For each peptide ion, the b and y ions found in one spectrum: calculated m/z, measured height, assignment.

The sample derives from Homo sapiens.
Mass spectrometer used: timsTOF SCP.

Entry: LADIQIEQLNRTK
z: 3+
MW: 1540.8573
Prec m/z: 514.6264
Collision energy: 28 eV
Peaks
m/z 300.1554 (48) [b3]
m/z 404.2616 (41) [y3]
m/z 501.2906 (62) [y8++]
m/z 518.3045 (61) [y4]
m/z 541.2980 (11) [b5]
m/z 565.3198 (87) [y9++]
m/z 621.8619 (39) [y10++]
m/z 631.3886 (57) [y5]
m/z 679.3754 (59) [y11++]
m/z 714.8939 (100) [y12++]
m/z 759.4471 (55) [y6]
m/z 888.4897 (15) [y7]
m/z 1001.5738 (23) [y8]

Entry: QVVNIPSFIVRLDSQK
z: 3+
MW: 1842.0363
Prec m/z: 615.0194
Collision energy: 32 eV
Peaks
m/z 362.2034 (46) [y3]
m/z 423.2456 (23) [y7++]
m/z 441.2456 (25) [b4]
m/z 477.2303 (34) [y4]
m/z 479.7876 (7) [y8++]
m/z 553.3218 (28) [y9++]
m/z 554.3297 (49) [b5]
m/z 590.3144 (20) [y5]
m/z 596.8379 (55) [y10++]
m/z 645.3643 (100) [y11++]
m/z 651.3824 (9) [b6]
m/z 701.9062 (49) [y12++]
m/z 746.4155 (20) [y6]
m/z 758.9277 (42) [y13++]
m/z 808.4620 (44) [y14++]
m/z 845.4839 (9) [y7]
m/z 958.5680 (38) [y8]
m/z 1192.6685 (23) [y10]
m/z 1289.7212 (24) [y11]

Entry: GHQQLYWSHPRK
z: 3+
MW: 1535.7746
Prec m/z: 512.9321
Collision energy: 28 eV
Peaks
m/z 303.2139 (30) [y2]
m/z 312.6824 (27) [y5++]
m/z 323.1462 (66) [b3]
m/z 364.1797 (39) [b6++]
m/z 400.2667 (100) [y3]
m/z 405.7221 (19) [y6++]
m/z 451.2048 (27) [b4]
m/z 487.2538 (27) [y7++]
m/z 500.7354 (9) [b8++]
m/z 537.3256 (69) [y4]
m/z 543.7958 (23) [y8++]
m/z 564.2889 (46) [b5]
m/z 569.2649 (35) [b9++]
m/z 607.8251 (19) [y9++]
m/z 624.3576 (50) [y5]
m/z 671.8544 (27) [y10++]
m/z 727.3522 (24) [b6]
m/z 740.3839 (37) [y11++]
m/z 810.4370 (96) [y6]
m/z 913.4315 (17) [b7]
m/z 973.5002 (7) [y7]
m/z 1000.4636 (8) [b8]
m/z 1086.5844 (17) [y8]

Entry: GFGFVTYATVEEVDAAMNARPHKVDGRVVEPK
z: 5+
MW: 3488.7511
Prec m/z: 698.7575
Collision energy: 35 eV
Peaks
m/z 262.1186 (87) [b3]
m/z 392.7374 (100) [y7++]
m/z 409.1870 (79) [b4]
m/z 609.3031 (77) [b6]
m/z 772.3665 (52) [b7]
m/z 784.4676 (86) [y7]
m/z 843.4036 (81) [b8]
m/z 944.4512 (30) [b9]
m/z 988.0364 (53) [y18++]
m/z 1095.0840 (63) [y20++]
m/z 1172.5623 (19) [b11]
m/z 1324.1847 (67) [y24++]

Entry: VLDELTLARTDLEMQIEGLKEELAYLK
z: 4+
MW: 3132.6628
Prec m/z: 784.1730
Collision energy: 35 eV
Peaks
m/z 213.1598 (8) [b2]
m/z 260.1969 (64) [y2]
m/z 328.1867 (100) [b3]
m/z 423.2602 (53) [y3]
m/z 457.2293 (60) [b4]
m/z 497.2844 (77) [y8++]
m/z 570.3134 (48) [b5]
m/z 582.3372 (84) [y10++]
m/z 703.4005 (91) [y12++]
m/z 1163.6670 (65) [y10]